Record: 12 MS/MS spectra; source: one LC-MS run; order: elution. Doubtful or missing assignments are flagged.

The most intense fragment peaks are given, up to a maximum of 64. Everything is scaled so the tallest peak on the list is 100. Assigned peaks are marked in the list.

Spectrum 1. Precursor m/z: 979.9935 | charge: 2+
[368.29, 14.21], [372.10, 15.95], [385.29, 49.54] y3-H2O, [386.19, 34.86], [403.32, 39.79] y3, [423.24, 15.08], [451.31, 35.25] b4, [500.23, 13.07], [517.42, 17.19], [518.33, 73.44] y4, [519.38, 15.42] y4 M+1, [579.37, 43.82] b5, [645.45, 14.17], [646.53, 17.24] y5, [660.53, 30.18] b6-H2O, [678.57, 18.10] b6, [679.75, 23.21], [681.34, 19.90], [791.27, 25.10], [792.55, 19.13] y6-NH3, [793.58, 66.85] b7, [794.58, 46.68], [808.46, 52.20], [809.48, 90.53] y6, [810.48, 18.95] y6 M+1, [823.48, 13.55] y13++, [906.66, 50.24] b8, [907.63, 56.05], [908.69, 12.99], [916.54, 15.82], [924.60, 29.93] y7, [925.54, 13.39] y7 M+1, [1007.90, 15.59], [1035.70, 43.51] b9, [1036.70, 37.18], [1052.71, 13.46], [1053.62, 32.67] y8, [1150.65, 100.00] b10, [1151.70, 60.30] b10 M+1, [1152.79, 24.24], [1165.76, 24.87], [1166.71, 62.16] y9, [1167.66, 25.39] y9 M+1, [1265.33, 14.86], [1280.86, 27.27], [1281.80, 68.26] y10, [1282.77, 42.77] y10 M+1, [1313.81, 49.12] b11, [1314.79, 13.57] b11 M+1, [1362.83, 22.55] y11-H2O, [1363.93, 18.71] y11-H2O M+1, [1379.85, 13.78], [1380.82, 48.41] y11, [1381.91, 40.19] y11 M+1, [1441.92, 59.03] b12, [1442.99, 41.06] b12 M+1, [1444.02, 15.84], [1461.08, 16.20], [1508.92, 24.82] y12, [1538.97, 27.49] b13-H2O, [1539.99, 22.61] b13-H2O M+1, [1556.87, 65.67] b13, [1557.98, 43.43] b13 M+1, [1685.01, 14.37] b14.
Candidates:
1. ALEHKVDLEDYKN[+0.9840]QQK [90%]
Molecular formula: C85H135N23O30
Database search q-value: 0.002
Precursor neutral mass: 1957.972 Da

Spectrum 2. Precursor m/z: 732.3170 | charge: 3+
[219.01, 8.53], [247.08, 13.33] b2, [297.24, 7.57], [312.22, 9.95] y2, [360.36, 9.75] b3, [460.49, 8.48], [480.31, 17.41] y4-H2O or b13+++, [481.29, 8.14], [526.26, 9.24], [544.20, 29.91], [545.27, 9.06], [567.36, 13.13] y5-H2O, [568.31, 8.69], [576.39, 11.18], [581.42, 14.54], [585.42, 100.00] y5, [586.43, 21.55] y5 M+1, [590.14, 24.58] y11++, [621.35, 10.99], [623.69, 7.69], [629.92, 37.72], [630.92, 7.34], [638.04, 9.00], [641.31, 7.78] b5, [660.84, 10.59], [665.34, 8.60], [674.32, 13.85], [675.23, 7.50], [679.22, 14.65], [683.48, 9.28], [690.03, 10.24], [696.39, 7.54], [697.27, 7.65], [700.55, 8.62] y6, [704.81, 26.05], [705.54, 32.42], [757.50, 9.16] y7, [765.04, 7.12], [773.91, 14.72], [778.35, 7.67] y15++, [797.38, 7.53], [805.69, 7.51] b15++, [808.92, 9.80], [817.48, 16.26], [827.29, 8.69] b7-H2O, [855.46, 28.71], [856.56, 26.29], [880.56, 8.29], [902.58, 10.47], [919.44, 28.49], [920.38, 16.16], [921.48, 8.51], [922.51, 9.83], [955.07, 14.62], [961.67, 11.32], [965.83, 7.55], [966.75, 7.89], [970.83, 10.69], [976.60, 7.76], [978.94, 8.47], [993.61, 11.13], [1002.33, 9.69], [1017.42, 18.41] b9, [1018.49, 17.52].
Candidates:
1. M[+15.9949]VLENFGGDGHARGDSVSHR with a calcium ion in place of two protons (+37.947 Da) (unlocalised) [90%]
Precursor neutral mass: 2193.929 Da

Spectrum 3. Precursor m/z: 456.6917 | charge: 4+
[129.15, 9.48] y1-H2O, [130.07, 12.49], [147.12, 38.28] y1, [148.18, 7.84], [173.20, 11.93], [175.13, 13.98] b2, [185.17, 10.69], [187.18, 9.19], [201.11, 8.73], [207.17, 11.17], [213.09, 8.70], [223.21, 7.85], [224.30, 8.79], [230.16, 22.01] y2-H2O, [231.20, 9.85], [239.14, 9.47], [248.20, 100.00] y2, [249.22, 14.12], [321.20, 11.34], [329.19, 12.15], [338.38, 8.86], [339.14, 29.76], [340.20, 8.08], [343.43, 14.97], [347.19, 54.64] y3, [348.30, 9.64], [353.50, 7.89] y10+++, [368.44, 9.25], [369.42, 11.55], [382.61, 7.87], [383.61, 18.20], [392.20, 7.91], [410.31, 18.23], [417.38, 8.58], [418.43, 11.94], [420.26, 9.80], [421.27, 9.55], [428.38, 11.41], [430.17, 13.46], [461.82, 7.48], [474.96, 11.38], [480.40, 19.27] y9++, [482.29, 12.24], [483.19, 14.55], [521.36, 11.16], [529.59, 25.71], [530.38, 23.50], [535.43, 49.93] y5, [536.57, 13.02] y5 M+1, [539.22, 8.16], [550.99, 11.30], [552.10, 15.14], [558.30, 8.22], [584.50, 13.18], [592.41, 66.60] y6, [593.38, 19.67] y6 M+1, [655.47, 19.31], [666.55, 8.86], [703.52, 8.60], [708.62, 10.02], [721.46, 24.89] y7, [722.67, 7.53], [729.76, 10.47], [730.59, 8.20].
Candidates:
1. SSYTC[+57.0215]EVTHEGSTVTK plus a calcium ion in place of two protons (+37.947 Da), site not determined [90%]
Precursor neutral mass: 1822.738 Da

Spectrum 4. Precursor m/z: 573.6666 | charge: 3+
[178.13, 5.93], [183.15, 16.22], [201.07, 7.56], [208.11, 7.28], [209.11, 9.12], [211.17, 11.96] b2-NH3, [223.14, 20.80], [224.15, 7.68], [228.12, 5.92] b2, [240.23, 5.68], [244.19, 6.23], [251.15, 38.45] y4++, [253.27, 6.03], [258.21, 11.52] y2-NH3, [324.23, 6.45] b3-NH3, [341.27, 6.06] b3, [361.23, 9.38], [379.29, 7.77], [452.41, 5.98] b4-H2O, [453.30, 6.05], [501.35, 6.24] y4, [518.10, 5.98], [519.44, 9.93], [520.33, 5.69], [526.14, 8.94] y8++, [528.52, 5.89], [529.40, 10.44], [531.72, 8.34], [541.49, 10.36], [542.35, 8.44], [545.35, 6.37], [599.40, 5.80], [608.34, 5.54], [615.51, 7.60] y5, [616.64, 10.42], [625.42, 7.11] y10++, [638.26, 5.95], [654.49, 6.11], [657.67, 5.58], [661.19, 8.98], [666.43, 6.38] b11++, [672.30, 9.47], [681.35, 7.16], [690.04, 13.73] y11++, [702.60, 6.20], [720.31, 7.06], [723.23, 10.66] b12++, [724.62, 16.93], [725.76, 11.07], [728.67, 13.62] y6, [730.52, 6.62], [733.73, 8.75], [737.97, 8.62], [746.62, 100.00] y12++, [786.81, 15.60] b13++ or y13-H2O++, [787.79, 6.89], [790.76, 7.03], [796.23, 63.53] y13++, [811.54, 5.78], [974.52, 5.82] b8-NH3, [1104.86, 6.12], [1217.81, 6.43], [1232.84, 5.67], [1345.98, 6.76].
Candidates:
1. KVIEQAQH[+57.0215]INLLQK [70%]
2. none of these [30%]
Precursor neutral mass: 1717.978 Da

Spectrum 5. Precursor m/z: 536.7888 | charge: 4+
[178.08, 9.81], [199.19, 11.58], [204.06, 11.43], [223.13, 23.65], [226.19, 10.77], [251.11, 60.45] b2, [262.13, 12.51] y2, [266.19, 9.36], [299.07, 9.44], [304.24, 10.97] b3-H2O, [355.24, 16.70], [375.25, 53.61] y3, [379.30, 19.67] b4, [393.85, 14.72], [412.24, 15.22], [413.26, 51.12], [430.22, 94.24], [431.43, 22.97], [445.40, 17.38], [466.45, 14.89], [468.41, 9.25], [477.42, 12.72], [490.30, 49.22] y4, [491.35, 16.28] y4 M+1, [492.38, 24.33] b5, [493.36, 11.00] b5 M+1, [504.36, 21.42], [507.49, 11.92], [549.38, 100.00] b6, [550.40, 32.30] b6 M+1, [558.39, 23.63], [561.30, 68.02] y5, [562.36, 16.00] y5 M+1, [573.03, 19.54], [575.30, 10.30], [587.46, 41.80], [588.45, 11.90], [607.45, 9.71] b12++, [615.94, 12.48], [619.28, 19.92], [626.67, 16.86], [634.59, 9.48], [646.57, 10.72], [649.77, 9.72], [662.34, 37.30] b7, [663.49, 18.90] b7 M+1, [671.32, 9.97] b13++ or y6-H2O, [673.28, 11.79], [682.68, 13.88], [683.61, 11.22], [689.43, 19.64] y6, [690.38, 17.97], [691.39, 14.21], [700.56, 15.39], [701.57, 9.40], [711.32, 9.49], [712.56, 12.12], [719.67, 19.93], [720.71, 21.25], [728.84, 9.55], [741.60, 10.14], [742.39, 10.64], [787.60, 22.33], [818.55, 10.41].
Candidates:
1. HLAGLGLTEAIDKNKADLSR with a sodium ion in place of a proton (+21.982 Da); the site is not settled [90%]
Precursor neutral mass: 2143.126 Da

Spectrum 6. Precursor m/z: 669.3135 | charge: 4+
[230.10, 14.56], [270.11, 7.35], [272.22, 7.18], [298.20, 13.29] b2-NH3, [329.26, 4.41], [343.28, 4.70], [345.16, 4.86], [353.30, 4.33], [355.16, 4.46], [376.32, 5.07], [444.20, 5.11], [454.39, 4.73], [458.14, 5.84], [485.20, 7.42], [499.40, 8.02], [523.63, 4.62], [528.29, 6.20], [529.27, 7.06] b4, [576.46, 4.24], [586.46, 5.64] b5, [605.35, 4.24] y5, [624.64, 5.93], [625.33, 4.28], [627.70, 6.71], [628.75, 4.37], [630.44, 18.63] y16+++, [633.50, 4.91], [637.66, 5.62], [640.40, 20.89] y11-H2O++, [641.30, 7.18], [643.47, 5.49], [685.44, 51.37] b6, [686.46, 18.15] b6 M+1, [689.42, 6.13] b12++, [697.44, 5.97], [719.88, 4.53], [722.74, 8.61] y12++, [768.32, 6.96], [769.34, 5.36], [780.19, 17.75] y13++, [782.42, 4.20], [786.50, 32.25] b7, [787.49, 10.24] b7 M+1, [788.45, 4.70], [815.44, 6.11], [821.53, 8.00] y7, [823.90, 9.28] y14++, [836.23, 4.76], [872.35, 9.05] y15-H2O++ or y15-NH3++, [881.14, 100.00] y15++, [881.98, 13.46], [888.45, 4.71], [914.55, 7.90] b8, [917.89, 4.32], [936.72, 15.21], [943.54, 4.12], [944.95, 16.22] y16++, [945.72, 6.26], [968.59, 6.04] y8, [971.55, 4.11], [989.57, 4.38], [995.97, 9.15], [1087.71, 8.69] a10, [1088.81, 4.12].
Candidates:
1. WKVDGVTQNSN[+0.9840]FQNSFTDQDSKK [80%]
2. WKVDGVTQNSNFQN[+0.9840]SFTDQDSKK [5%]
3. WKVDGVTQN[+0.9840]SNFQNSFTDQDSKK [5%]
The peaks do not settle the modification site.
Precursor neutral mass: 2673.225 Da

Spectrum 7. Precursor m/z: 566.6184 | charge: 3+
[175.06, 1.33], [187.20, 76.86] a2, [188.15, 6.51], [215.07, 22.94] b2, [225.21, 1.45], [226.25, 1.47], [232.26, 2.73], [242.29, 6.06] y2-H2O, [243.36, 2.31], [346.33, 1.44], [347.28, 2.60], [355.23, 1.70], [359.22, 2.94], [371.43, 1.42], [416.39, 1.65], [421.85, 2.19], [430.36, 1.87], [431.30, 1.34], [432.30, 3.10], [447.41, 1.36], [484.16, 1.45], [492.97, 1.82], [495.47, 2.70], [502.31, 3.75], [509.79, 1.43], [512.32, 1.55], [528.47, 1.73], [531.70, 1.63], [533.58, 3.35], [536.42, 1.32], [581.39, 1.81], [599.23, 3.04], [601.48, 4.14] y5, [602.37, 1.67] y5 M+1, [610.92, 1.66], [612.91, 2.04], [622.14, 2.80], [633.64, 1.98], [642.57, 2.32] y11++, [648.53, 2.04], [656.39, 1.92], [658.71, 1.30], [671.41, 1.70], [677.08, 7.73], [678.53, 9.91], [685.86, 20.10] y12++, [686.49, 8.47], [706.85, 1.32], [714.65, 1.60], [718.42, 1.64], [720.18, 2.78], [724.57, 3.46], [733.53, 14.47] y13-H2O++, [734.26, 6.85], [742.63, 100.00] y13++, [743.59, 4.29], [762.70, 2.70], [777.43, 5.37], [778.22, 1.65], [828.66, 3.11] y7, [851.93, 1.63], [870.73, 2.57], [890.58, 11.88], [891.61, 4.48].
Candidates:
1. TIISSSNENLVQNLK, carrying a calcium ion in place of two protons (+37.947 Da) at an undetermined site [90%]
Precursor neutral mass: 1696.833 Da

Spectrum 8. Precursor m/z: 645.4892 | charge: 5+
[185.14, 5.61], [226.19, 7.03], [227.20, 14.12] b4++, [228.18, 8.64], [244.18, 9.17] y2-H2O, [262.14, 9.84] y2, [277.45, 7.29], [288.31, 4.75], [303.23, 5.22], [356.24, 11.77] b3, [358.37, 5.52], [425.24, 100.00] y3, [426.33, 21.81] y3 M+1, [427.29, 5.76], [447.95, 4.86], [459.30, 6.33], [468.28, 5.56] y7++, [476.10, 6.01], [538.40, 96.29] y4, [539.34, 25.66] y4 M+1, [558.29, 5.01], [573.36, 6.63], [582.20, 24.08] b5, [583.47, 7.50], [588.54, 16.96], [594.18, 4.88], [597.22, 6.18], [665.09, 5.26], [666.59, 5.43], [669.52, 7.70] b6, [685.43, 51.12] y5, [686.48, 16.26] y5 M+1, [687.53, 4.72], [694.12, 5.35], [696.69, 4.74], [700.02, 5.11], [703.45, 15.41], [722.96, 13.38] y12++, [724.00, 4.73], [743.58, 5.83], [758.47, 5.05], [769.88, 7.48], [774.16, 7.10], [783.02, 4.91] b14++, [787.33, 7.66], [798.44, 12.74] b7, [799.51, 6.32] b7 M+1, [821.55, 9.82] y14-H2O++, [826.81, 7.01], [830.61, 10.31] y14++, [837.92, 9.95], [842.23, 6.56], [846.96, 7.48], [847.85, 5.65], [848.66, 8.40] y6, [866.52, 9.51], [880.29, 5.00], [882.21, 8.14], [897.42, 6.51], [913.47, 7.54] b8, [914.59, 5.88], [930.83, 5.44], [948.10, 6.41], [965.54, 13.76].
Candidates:
1. ARQPESEDKYGTTTSQLDADGSYFLYSR with a potassium ion in place of a proton (+37.956 Da); the site is not settled [90%]
Precursor neutral mass: 3222.410 Da

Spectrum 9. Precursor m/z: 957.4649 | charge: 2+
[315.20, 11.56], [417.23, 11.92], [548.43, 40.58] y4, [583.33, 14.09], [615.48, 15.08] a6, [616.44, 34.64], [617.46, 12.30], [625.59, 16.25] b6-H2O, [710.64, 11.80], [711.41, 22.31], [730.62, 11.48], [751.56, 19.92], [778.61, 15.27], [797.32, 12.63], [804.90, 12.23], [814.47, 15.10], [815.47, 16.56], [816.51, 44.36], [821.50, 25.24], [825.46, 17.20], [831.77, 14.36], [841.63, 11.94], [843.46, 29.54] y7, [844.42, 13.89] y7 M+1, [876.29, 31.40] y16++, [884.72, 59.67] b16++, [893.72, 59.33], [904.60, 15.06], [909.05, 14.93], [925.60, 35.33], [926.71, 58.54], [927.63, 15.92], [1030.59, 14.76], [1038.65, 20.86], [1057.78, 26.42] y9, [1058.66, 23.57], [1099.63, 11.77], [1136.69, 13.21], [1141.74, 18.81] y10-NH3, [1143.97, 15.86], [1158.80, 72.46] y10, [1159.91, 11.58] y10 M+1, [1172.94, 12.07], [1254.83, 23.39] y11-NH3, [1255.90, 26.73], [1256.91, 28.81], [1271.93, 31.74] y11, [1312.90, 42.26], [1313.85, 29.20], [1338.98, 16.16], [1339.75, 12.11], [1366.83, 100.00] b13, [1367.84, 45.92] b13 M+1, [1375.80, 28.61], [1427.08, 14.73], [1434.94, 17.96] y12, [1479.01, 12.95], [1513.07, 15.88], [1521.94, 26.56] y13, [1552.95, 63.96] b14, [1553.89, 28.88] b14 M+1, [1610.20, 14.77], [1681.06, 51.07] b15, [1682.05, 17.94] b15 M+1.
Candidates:
1. YAASSYLTLTGSEWKSK, carrying a sodium ion in place of a proton (+21.982 Da) at an undetermined site [90%]
Precursor neutral mass: 1912.915 Da

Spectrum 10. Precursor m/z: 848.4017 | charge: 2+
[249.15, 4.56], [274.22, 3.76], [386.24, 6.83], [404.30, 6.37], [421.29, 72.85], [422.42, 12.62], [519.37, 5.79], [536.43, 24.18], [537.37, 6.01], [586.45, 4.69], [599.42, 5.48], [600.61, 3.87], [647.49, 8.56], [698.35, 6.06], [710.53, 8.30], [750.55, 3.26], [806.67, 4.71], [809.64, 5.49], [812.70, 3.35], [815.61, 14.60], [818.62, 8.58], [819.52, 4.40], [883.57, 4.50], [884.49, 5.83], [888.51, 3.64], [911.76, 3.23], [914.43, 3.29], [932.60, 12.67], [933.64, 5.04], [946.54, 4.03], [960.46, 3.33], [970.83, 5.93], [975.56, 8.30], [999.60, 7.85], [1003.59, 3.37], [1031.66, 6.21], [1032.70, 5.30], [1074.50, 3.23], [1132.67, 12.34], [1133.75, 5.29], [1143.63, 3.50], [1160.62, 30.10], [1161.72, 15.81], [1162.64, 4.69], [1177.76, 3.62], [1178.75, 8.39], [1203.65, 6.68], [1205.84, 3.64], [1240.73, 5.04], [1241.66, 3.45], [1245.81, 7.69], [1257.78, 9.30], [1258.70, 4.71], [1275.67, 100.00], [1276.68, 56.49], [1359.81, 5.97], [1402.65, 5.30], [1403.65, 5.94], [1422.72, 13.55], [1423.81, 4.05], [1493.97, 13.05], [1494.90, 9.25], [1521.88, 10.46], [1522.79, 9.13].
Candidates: no peptide assigned
Precursor neutral mass: 1694.789 Da

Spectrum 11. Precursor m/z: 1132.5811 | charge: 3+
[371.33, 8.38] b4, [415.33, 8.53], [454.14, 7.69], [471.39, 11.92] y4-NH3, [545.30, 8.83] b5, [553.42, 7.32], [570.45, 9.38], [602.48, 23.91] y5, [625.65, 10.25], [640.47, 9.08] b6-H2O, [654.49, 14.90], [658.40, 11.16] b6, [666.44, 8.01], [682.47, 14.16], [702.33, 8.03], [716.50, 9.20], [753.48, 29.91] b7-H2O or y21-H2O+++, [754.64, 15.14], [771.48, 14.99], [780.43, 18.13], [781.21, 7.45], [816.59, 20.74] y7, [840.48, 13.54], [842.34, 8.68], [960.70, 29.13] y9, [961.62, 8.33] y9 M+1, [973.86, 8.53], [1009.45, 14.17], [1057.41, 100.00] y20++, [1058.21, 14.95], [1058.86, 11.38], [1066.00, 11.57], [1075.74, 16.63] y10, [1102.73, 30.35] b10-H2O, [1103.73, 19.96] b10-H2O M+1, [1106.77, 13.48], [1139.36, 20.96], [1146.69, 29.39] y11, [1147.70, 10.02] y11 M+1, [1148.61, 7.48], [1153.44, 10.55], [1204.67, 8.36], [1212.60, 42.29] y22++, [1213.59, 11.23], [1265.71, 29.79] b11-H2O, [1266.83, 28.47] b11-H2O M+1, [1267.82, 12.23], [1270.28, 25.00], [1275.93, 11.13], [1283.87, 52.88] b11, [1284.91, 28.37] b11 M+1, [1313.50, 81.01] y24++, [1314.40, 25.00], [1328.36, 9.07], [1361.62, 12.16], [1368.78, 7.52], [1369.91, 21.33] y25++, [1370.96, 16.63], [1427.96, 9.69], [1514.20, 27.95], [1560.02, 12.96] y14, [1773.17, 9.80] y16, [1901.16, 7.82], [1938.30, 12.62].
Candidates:
1. ATVVC[+71.0371]LISDFYPGSVNVVWKADGSTINQNVK [40%]
2. none of these [60%]
Precursor neutral mass: 3394.721 Da

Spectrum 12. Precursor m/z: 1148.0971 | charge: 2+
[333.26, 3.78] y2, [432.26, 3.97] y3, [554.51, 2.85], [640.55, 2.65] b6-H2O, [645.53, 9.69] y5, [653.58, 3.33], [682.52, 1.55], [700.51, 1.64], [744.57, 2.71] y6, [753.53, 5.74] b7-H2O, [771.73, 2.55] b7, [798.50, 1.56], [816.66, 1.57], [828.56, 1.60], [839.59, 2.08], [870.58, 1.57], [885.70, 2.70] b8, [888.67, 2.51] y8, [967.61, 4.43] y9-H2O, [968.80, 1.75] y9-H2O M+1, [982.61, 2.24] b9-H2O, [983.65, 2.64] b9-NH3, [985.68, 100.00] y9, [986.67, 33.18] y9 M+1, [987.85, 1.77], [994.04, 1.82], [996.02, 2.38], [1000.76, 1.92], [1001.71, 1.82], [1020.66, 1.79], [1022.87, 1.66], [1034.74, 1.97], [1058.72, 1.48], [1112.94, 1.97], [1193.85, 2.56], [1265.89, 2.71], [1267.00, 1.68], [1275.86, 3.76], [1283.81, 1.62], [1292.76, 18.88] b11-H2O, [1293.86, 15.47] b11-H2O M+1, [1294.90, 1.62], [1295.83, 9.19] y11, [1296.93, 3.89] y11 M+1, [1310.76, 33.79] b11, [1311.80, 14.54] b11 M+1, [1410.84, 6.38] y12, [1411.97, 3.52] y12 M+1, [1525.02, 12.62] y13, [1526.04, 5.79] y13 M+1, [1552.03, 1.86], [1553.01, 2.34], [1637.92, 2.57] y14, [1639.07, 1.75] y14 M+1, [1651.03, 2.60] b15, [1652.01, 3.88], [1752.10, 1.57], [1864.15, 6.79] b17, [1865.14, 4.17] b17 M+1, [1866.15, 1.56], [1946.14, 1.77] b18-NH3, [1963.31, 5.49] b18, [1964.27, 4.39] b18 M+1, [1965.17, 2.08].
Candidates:
1. ATVVC[+71.0371]LINDFYPGSVNVVWK [70%]
2. none of these [30%]
Precursor neutral mass: 2294.180 Da

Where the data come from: Derived from Ovis aries. Recorded for this sample: strain: Ile-de-France; material: granulosa cells from preovulatory follicles; fraction: gel band 3. For digestion, trypsin was used. MS used: LTQ Orbitrap Velos. Fragment m/z values are accurate only to about 0.5.